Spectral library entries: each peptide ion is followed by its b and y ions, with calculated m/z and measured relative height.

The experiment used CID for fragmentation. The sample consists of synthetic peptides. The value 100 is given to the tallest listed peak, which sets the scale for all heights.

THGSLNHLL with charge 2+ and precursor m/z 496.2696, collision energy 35
* 192.087 0.2 <b4²⁺>
* 239.114 24.7 <b2>
* 245.186 3.6 <y2>
* 296.135 2.6 <b3>
* 305.190 0.1 <y5²⁺>
* 348.706 0.6 <y6²⁺>
* 374.180 57.0 <b7²⁺>
* 382.245 3.2 <y3>
* 383.167 3.0 <b4>
* 430.722 100.0 <b8²⁺>
* 445.746 9.9 <y8²⁺>
* 496.251 0.2 <b5>
* 496.288 0.2 <y4>
* 609.372 1.0 <y5>
* 610.294 4.7 <b6>
* 696.404 3.0 <y6>
* 747.353 16.6 <b7>
* 753.425 41.4 <y7>
* 860.437 1.0 <b8>

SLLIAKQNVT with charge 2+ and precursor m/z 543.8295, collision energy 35
* 201.123 4.1 <b2>
* 219.134 0.9 <y2>
* 295.169 0.3 <y5²⁺>
* 314.207 10.1 <b3>
* 333.177 0.5 <y3>
* 387.229 0.5 <y7²⁺>
* 427.292 10.2 <b4>
* 434.766 10.7 <b8²⁺>
* 443.771 7.3 <y8²⁺>
* 484.300 100.0 <b9²⁺>
* 498.329 9.7 <b5>
* 500.314 0.8 <y9²⁺>
* 589.330 5.8 <y5>
* 626.424 1.2 <b6>
* 660.367 15.7 <y6>
* 754.482 2.1 <b7>
* 773.452 8.5 <y7>
* 868.525 6.7 <b8>
* 886.536 3.4 <y8>
* 967.594 4.7 <b9>

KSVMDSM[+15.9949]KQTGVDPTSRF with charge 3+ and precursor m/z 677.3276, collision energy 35
* 205.113 0.4 <y3²⁺>
* 216.134 1.2 <b2>
* 281.139 0.6 <b5²⁺>
* 304.164 2.3 <y5²⁺>
* 315.203 3.0 <b3>
* 322.187 0.5 <y2>
* 398.172 0.9 <b7²⁺>
* 409.219 1.2 <y3>
* 411.211 1.1 <y7²⁺>
* 446.243 4.0 <b4>
* 462.220 1.1 <b8²⁺>
* 490.246 1.2 <y9²⁺>
* 510.267 1.9 <y4>
* 526.249 8.6 <b9²⁺>
* 554.275 9.8 <y10²⁺>
* 561.270 16.3 <b5>
* 576.773 6.2 <b10²⁺>
* 605.284 6.8 <b11²⁺>
* 607.320 100.0 <y5>
* 618.323 5.1 <y11²⁺>
* 648.302 5.5 <b6>
* 654.818 16.8 <b12²⁺>
* 691.840 0.5 <y12²⁺>
* 712.331 41.0 <b13²⁺>
* 722.347 26.3 <y6>
* 735.356 15.6 <y13²⁺>
* 760.858 2.4 <b14²⁺>
* 792.870 6.6 <y14²⁺>
* 795.338 5.4 <b7>
* 811.382 1.1 <b15²⁺>
* 821.415 6.5 <y7>
* 854.898 1.5 <b16²⁺>
* 858.390 9.3 <y15²⁺>
* 878.437 20.4 <y8>
* 907.924 6.0 <y16²⁺>
* 923.432 13.7 <b8>
* 932.948 2.7 <b17²⁺>
* 951.440 48.4 <y17²⁺>
* 979.484 19.8 <y9>
* 1051.491 1.5 <b9>
* 1107.543 3.4 <y10>
* 1152.539 0.1 <b10>
* 1209.560 0.2 <b11>
* 1235.638 0.2 <y11>
* 1308.629 0.2 <b12>
* 1423.656 1.0 <b13>

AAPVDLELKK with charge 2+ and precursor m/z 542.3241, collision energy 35
* 240.134 0.3 <b3>
* 275.208 0.2 <y2>
* 339.203 0.3 <b4>
* 373.226 0.1 <y6²⁺>
* 388.292 1.0 <y3>
* 422.761 0.1 <y7²⁺>
* 454.230 0.8 <b5>
* 469.271 0.5 <b9²⁺>
* 471.287 100.0 <y8²⁺>
* 506.806 2.6 <y9²⁺>
* 517.334 1.3 <y4>
* 567.314 0.2 <b6>
* 630.419 4.1 <y5>
* 696.356 0.8 <b7>
* 745.445 4.1 <y6>
* 809.440 1.0 <b8>
* 844.514 1.3 <y7>
* 937.535 1.0 <b9>
* 941.567 5.3 <y8>
* 1012.604 0.1 <y9>